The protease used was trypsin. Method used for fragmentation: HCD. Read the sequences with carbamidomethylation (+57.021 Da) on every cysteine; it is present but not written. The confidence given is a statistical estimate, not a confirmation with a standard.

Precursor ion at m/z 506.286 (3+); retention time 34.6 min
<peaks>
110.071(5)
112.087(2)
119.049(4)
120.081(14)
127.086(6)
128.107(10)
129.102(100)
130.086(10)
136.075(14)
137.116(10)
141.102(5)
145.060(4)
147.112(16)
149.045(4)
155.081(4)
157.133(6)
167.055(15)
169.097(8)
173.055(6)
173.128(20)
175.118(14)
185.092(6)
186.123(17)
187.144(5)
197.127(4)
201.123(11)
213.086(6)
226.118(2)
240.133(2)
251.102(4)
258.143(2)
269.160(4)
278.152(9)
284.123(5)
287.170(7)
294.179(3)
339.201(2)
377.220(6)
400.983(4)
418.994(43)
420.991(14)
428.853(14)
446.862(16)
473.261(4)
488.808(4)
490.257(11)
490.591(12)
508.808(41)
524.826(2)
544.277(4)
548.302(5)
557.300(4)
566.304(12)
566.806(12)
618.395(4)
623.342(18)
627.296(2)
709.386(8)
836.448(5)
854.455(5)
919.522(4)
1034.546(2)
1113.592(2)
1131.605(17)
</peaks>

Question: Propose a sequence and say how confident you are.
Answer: VTGKPDAETLKVMK (almost certain, 99%)

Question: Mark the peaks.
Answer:
129.102 y1-18
130.086 y1-17
147.112 y1
173.128 a2
201.123 b2
240.133 b3-18
258.143 b3
269.160 internal TGK-18
278.152 y2
284.123 internal PDA
287.170 internal TGK
377.220 y3
473.261 y13^3+
557.300 y10-18^2+
566.304 y10^2+
566.806 y10^2+ isotope
618.395 y5
627.296 internal PDAETL
709.386 y13^2+
919.522 y8
1034.546 y9
1113.592 y10-18
1131.605 y10